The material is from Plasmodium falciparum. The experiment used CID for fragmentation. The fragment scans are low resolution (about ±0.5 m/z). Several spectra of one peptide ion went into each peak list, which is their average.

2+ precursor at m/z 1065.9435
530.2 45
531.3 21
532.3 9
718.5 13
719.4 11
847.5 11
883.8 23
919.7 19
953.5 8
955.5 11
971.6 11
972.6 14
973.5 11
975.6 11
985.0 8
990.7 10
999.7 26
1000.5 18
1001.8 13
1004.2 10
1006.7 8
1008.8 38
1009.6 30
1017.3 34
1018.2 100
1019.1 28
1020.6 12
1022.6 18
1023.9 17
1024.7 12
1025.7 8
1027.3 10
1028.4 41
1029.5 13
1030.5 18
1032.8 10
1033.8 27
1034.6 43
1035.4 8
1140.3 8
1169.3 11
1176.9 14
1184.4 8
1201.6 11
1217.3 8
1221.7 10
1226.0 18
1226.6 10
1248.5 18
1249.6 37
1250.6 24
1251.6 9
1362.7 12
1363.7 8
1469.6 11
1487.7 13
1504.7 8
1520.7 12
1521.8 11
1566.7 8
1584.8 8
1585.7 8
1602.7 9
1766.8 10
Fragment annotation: y4 530.2 | y6 +ST 718.5 | y7 +E 847.5 | y8 +Q 975.6 | y10 +WS 1248.5 | y18(2+) 1022.6 | b10-98 971.6 | b15-17 1584.8 | precursor-98(2+) 1017.3 | y4 M+1 531.3 | b15-17 M+1 1585.7
First choice: SQAGGMGT(+79.97)LWSQESTPEER
Reliability: 0.60
Not ruled out: S(+79.97)QAGGMGTLWSQESTPEER (0.25); SQAGGMGTLWS(+79.97)QESTPEER (0.05)